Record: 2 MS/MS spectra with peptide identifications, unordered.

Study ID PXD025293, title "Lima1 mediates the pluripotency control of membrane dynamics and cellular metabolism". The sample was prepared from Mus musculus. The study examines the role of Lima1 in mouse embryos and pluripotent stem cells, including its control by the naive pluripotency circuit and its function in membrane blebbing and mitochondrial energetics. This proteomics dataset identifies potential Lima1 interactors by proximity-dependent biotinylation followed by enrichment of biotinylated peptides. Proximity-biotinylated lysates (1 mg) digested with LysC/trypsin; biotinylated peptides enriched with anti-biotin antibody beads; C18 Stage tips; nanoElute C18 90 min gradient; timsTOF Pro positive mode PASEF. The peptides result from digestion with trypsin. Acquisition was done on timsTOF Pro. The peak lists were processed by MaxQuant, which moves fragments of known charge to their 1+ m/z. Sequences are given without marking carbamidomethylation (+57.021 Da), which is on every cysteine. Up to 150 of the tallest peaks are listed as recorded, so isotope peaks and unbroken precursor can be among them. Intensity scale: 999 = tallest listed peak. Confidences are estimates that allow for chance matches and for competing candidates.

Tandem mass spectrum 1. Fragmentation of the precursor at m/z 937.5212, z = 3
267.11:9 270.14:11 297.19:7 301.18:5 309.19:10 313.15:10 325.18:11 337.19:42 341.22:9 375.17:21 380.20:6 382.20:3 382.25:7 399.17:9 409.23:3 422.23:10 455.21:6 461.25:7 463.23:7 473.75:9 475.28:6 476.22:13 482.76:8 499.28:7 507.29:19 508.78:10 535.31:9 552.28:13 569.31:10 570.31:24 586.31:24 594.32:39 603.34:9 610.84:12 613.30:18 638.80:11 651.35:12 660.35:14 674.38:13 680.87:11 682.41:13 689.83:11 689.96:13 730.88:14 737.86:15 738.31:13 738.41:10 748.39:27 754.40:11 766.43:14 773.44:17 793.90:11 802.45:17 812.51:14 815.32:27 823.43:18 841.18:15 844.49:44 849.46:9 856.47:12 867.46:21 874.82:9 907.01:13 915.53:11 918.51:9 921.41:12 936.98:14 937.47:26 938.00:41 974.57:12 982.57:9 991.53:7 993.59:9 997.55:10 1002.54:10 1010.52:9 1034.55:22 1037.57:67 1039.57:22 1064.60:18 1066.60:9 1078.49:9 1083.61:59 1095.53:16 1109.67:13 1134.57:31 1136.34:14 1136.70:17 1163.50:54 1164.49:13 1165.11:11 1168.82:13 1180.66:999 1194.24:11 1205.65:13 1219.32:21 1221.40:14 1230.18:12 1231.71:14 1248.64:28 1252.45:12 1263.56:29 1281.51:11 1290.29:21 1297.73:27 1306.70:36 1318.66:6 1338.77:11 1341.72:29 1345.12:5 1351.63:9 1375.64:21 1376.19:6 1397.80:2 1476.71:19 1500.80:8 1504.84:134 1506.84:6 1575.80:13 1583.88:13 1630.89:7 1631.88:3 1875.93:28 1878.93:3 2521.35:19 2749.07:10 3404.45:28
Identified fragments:
603.34: y_7
674.38: y_8 +A
773.44: y_9 +V
844.49: y_10 +A
915.53: y_11 +A
1083.61: y_13 +PA
1180.66: y_14 +P
1504.84: y_18
613.30: b_6
823.43: b_8 +PL
1037.57: b_10 +LT
1205.65: b_12 +PA
1306.70: b_13 +T
1630.89: b_17
301.18: y_3-18
586.31: y_7-17
2521.35: y_28-18
918.51: b_9-18
313.15: int(TPGG)
337.19: int(PPAA)
507.29: int(PPAAAV)
552.28: int(PPM[Oxidation]PL)
1631.88: b_17 13C
What it could be:
  AVTPPM[Oxidation]PLLTPATPGGLPPAAAVAAAAATAK: good, 90%
Elemental formula: C127H212N32O37S | Precursor mass error: +0.2 ppm | Neutral mass: 2809.542 Da | Order not shown by the fragments: A1-M6, P7-L8, L9-T10, P11-A12, P14-L17, P19-A20, A25-K31

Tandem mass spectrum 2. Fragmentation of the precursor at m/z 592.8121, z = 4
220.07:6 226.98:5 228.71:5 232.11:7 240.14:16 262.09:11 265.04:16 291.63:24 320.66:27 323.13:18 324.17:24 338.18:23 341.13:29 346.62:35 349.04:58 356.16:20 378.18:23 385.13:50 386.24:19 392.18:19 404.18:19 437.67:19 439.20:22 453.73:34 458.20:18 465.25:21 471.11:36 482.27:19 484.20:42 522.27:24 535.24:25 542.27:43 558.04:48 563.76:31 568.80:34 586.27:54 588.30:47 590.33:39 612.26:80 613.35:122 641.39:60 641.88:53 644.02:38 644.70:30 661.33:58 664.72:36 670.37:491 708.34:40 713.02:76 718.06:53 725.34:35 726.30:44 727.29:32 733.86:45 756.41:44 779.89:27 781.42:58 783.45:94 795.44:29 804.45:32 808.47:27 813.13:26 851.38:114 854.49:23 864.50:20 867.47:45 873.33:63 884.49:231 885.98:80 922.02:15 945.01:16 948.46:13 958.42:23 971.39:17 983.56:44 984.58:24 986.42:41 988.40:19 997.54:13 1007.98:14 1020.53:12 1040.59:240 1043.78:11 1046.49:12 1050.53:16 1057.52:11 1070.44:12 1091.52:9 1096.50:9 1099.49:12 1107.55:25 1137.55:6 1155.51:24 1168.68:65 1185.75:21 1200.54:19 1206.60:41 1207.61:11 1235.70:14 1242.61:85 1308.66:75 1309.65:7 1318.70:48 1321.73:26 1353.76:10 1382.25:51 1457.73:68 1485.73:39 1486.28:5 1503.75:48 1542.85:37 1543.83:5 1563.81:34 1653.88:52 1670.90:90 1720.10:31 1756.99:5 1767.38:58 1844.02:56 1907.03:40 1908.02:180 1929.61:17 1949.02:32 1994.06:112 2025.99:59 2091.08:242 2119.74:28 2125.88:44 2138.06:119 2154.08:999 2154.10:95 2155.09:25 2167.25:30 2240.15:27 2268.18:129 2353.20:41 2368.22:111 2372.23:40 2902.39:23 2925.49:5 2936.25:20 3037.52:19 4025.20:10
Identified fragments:
613.35: y_4
670.37: y_5 +G
783.45: y_6 +L
884.49: y_7 +T
983.56: y_8 +V
1040.59: y_9 +G
1168.68: y_10 +K
641.39: y_11^2 +I
1542.85: y_13 +NM[Oxidation]
1670.90: y_14 +Q
1907.03: y_16 +HV
1994.06: y_17 +S
997.54: y_17^2
2154.10: y_18 +C
756.41: y_19^3 +I
1200.54: b_10
867.47: y_7-17
1653.88: y_14-17
945.01: y_16-18^2
1070.44: b_9-17
733.86: b_13-18^2
588.30: precursor-18^4
2368.22: precursor
385.13: int(CSH)
386.24: int(KGVT)
484.20: int(CSHV)
2155.09: y_18 13C
What it could be:
  TICSHVQNM[Oxidation]IKGVTLGFRYK: firm, 99%
Elemental formula: C104H170N30O29S2 | Precursor mass error: +0.1 ppm | Neutral mass: 2367.219 Da | Order not shown by the fragments: H5-V6, N8-M9, F17-K20